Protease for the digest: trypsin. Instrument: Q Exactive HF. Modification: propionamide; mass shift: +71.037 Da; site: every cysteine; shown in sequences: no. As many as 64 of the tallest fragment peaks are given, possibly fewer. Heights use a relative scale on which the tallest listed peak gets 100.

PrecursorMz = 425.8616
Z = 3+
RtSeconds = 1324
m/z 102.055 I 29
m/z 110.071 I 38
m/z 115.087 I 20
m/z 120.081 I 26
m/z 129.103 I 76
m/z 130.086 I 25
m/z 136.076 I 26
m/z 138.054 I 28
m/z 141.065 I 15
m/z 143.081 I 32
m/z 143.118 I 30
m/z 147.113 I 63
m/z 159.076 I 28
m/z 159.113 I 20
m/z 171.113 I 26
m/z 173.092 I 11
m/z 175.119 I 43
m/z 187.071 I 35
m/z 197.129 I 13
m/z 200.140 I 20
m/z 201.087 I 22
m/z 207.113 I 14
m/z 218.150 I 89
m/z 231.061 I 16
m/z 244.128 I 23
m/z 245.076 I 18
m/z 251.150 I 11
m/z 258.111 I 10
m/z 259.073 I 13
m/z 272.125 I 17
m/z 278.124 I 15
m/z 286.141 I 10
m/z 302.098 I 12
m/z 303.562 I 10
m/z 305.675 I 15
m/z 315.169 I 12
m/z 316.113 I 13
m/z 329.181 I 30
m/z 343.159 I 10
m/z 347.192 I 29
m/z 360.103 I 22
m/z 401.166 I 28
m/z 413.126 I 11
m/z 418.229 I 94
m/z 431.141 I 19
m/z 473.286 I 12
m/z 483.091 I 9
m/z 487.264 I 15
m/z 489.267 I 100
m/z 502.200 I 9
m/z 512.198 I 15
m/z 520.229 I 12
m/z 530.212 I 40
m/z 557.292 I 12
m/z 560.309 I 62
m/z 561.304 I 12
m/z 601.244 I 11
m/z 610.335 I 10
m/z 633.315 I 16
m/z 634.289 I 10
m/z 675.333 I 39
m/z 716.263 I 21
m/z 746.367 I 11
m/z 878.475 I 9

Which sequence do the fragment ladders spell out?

The neutral mass is 1274.563 Da for the 3+ precursor at m/z 425.8616.

The y-ion series, read from the C-terminus, with a start of 19.018 (water plus a proton):
y1 147.113: +128.095 = K
y2 218.150: +71.037 = A
y3 347.192: +129.042 = E
y4 418.229: +71.037 = A
y5 489.267: +71.038 = A
y6 560.309: +71.042 = A
y7 675.333: +115.024 = D
y8 746.367: +71.034 = A
Last y ion to MH+: 529.20 = a gap, left open

b series, N-terminal end first, starting from the mass of a proton (1.007):
b2 171.113: +170.106 = tentatively A + V, or G + L/I, order unknown
b3 286.141: +115.028 = D
b4 401.166: +115.025 = D
b5 530.212: +129.046 = E
b6 601.244: +71.032 = A
b7 716.263: +115.019 = D

From these steps alone: [170.106]DDEADAAAEAK.

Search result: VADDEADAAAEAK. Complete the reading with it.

The gap of 170.106 is VA, calculated 170.106.
Total: 1274.563 Da calculated, 1274.563 Da from the precursor.

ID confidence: 99%
Peak annotations: 102.055 immonium E, 115.087 int(AA-CO), 129.103 y1-H2O, 130.086 y1-NH3, 143.081 int(AA), 143.118 a2, 147.113 y1, 159.076 int(AD-CO), 171.113 b2, 173.092 int(EA-CO), 187.071 int(AD), 200.140 y2-H2O, 201.087 int(EA), 218.150 y2, 231.061 int(DD), 245.076 int(DE), 272.125 int(AAE), 286.141 b3, 302.098 int(ADD), 316.113 int(DEA), 329.181 y3-H2O, 343.159 int(AAAE), 347.192 y3, 360.103 int(DDE), 401.166 b4, 418.229 y4, 431.141 int(ADDE), 489.267 y5, 512.198 b5-H2O, 530.212 b5, 560.309 y6, 601.244 b6, 675.333 y7, 716.263 b7, 746.367 y8